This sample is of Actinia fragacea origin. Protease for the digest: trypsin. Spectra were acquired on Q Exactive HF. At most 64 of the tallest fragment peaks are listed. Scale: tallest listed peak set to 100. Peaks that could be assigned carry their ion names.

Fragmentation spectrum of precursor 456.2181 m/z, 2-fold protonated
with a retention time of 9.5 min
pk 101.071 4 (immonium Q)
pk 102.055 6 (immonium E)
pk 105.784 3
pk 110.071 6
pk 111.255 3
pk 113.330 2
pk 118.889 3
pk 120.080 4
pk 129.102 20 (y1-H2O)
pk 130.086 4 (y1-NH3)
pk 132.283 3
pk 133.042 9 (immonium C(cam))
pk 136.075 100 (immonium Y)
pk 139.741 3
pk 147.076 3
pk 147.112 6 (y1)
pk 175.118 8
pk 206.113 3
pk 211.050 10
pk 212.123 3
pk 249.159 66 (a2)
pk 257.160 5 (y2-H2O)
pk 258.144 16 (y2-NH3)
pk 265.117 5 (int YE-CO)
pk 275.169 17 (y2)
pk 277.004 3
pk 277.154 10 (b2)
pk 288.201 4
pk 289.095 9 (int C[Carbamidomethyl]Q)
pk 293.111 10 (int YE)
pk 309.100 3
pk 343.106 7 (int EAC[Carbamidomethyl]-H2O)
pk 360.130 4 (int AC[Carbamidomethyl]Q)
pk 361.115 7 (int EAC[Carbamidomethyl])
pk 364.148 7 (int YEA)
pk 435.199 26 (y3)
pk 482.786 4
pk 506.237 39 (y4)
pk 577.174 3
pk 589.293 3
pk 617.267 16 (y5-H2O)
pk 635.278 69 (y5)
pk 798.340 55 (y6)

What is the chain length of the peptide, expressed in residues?
The peptide is 7 residues long.

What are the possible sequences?
1) IYEAC[Carbamidomethyl]QK [secure]

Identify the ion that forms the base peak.
m/z 136.075 is identified as immonium Y, representing the immonium ion of tyrosine.

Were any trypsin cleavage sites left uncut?
No site was missed.

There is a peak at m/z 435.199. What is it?
The signal at m/z 435.199 is annotated y3: the last 3 residues (CQK), charge 1+.